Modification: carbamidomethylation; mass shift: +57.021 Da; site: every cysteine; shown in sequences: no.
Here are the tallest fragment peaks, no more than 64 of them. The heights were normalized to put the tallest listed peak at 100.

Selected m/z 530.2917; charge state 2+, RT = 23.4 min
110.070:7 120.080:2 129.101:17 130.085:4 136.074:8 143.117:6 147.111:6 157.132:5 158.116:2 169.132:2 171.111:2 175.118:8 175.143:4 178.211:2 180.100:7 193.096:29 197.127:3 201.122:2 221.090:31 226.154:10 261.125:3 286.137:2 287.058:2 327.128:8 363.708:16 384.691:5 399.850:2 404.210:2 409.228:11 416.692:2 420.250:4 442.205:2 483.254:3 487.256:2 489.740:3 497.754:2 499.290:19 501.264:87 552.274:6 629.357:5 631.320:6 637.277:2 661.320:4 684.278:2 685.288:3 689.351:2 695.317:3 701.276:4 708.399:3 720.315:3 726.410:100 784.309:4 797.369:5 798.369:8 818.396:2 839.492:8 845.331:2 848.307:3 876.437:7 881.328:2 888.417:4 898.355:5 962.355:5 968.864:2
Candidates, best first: not identified
Neutral mass: 1058.569 Da

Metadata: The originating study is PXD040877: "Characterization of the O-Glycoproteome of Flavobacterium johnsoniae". Sample from Flavobacterium johnsoniae UW101. Enzyme: trypsin. What were the spectra measured on? Orbitrap Fusion Lumos.